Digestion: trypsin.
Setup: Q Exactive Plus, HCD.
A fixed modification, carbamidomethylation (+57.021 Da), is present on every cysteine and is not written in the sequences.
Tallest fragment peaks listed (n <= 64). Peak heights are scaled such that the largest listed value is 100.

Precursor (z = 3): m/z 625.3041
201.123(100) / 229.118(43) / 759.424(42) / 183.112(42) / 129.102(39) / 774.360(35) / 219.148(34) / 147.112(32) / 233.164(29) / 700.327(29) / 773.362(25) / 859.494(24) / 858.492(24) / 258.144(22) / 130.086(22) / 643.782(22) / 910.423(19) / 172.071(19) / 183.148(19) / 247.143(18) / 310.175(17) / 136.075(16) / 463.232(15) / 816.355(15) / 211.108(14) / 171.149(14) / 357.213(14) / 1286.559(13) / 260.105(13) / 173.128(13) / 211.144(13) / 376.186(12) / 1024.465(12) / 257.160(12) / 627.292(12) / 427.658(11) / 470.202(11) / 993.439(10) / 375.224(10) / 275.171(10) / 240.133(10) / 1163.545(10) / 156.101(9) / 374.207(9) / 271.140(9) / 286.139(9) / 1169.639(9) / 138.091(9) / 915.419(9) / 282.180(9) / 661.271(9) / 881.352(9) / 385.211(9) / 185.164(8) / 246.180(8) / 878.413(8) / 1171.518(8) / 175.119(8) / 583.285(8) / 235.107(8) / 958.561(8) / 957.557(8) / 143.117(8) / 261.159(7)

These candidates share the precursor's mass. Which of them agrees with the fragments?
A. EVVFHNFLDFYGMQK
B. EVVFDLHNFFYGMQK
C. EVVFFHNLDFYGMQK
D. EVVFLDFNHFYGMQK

D
Matched b and y ions per candidate: 7 for A, 8 for B, 7 for C and 11 for D.

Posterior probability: 99%
Ion assignments: 129.102 is y1-H2O; 130.086 is y1-NH3; 136.075 is imm Y; 138.091 is y2++; 147.112 is y1; 201.123 is a2; 211.108 is b2-H2O; 229.118 is b2; 257.160 is y2-H2O; 258.144 is y2-NH3; 275.171 is y2; 310.175 is b3-H2O; 376.186 is int(FLD); 463.232 is y4; 643.782 is y10++; 700.327 is y11++; 773.362 is y6; 910.423 is y7; 1024.465 is y8; 1286.559 is y10
Apparently also in the isolation window: MQINAEEVVVGDLVEVK (3+, m/z 624.66): 246.180 is y2; 260.105 is b2; 375.224 is y3; 759.424 is y7; 816.355 is b7; 858.492 is y8; 915.419 is b8; 957.557 is y9